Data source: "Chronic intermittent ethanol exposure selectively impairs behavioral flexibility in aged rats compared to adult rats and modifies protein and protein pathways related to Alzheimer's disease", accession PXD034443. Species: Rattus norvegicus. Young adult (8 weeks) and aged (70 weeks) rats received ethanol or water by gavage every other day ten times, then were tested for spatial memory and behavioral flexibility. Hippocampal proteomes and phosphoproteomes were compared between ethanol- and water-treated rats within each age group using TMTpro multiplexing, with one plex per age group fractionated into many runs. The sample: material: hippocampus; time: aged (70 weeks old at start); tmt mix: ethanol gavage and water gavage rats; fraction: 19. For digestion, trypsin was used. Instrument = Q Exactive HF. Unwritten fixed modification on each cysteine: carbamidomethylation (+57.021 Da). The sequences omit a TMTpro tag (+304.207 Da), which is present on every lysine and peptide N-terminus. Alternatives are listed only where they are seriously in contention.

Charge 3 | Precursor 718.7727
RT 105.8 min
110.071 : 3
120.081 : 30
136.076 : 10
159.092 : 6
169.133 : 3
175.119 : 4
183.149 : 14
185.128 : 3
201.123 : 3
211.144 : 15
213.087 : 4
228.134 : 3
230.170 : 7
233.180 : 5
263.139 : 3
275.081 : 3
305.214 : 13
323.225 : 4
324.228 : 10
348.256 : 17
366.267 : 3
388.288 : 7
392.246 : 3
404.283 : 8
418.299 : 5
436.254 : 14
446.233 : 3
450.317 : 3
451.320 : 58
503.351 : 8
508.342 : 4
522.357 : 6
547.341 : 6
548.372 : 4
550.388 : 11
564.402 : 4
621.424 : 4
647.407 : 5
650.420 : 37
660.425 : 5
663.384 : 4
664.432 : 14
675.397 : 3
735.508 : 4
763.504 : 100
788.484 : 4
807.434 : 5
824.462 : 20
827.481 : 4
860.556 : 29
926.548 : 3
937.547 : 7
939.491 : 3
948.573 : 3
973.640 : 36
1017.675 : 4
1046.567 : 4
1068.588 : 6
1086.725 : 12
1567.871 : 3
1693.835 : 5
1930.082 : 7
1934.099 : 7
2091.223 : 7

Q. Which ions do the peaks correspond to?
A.
m/z 451.32: y1 +K
m/z 550.39: y2 +V
m/z 664.43: y3 +N
m/z 824.46: y4 +C
m/z 937.55: y5 +L
m/z 1068.59: y6 +M
m/z 404.28: b1 +V
m/z 503.35: b2 +V
m/z 650.42: b3 +F
m/z 763.50: b4 +I
m/z 860.56: b5 +P
m/z 973.64: b6 +L
m/z 1086.73: b7 +L
m/z 647.41: y3-NH3
m/z 807.43: y4-NH3
m/z 735.51: a4
m/z 183.15: internal IP-CO
m/z 211.14: internal IP
m/z 275.08: internal CN
m/z 324.23: internal IPL
m/z 120.08: immonium F
m/z 305.21: tag ion

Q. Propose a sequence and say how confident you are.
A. VVFIPLLMLCNVK (prob. 0.99)

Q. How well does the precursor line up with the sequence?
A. Since the calculated m/z is 718.7728, the error works out to -0.1 ppm.

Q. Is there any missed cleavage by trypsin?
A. No missed cleavages.

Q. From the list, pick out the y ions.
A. y1, y2, y3, y4, y5 and y6.

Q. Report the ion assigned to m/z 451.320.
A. Ion y1 is the peak at m/z 451.320: the last residue (K), charge 1+.